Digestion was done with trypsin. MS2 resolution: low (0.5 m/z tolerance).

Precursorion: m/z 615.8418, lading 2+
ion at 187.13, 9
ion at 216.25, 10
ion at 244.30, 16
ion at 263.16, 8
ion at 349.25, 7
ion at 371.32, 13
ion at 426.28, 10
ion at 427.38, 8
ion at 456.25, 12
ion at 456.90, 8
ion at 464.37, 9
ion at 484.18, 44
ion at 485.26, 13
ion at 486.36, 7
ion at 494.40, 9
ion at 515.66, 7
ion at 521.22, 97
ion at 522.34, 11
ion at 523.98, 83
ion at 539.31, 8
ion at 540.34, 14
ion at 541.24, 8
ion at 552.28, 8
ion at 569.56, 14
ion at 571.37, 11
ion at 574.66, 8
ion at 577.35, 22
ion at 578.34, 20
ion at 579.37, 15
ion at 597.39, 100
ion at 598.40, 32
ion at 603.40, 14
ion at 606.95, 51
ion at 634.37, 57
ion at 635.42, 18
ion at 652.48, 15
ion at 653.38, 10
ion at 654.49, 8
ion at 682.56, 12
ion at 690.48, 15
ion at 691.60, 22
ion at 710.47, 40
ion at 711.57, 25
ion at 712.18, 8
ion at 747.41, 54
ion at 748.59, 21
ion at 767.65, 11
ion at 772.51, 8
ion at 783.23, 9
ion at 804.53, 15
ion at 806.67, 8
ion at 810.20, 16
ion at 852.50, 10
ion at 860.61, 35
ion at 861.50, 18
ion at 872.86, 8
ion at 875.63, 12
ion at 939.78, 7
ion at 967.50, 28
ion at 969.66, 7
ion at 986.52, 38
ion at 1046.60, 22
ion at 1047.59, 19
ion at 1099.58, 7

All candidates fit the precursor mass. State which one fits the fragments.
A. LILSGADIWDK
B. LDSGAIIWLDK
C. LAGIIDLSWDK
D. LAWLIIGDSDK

Option D.

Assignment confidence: 99%
Matched peaks: 597.39 -> b(5), 521.22 -> y(5), 523.98 -> y(9)^2, 634.37 -> y(6), 747.41 -> y(7), 606.95 -> prec-18^2, 484.18 -> b(4), 710.47 -> b(6), 860.61 -> y(8), 598.40 -> b(5)+i, 1046.60 -> y(9), 748.59 -> y(7)+i, 635.42 -> y(6)+i, 861.50 -> y(8)+i, 485.26 -> b(4)+i, 371.32 -> b(3), 456.25 -> a(4), 522.34 -> y(5)+i, 969.66 -> b(9), 349.25 -> y(3), 1099.58 -> y(10)-18